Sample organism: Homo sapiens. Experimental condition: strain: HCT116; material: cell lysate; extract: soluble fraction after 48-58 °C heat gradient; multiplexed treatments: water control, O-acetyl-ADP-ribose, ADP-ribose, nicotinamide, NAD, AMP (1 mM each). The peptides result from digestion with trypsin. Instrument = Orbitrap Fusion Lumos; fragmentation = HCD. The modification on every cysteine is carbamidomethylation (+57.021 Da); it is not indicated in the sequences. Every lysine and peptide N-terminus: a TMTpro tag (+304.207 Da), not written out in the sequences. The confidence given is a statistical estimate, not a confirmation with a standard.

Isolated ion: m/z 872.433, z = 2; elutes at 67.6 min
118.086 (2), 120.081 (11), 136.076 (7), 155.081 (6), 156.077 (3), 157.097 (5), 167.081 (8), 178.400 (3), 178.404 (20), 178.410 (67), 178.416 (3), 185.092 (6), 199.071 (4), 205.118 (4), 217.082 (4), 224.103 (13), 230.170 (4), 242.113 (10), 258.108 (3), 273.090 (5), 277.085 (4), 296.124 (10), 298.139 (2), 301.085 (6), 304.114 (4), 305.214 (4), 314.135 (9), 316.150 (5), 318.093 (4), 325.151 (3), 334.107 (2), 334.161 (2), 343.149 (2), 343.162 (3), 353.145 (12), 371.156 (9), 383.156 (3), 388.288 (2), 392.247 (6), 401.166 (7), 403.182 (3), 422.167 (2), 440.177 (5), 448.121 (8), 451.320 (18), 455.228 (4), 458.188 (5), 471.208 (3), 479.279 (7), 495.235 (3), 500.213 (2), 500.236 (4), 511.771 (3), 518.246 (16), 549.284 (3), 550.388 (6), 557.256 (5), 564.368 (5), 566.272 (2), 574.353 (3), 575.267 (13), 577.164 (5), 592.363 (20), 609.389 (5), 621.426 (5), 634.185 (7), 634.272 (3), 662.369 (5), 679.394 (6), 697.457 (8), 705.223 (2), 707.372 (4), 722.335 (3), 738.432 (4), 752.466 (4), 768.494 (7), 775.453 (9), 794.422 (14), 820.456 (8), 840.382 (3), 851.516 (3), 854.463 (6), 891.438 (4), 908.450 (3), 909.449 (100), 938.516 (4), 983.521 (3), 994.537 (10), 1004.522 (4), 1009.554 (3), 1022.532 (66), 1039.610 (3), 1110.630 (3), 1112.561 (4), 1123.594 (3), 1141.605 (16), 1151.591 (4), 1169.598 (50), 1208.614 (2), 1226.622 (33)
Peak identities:
909.449,b6
1022.532,b7
1169.598,b8
1226.622,b9
592.363,b3
1141.605,a8
518.246,y5
794.422,b5
575.267,y6
224.103,internal-GPS-H2O
120.081,F immonium
296.124,internal-PSE-H2O
994.537,a7
242.113,internal-GPS
314.135,internal-PSE
371.156,internal-GPSE
167.081,internal-PS-H2O
401.166,internal-PSES
479.279,b2
185.092,internal-PS
155.081,internal-GP
392.247,b1
679.394,b4
157.097,internal-PS-CO
557.256,y6-H2O
316.150,y3-H2O
564.368,a3
199.071,internal-SE-H2O
1004.522,b7-H2O
304.114,internal-SES
318.093,internal-SDD
1151.591,b8-H2O
217.082,internal-SE
500.236,y5-H2O
205.118,y2
891.438,b6-H2O
305.214,whole tag
722.335,y7
403.182,y4-H2O
574.353,b3-H2O
118.086,y1
334.161,y3
1208.614,b9-H2O
Putative IDs:
* SSISDDLFGPSESV: 99%
Explained intensity: 61%
Cleavages seen: 12 of 13
Protein: PDZ domain-containing protein 8 (PDZD8, Q8NEN9)
Location: 1141-1154
Measured neutral mass: 1742.851 Da
Residues whose order the peaks leave open: P10-S11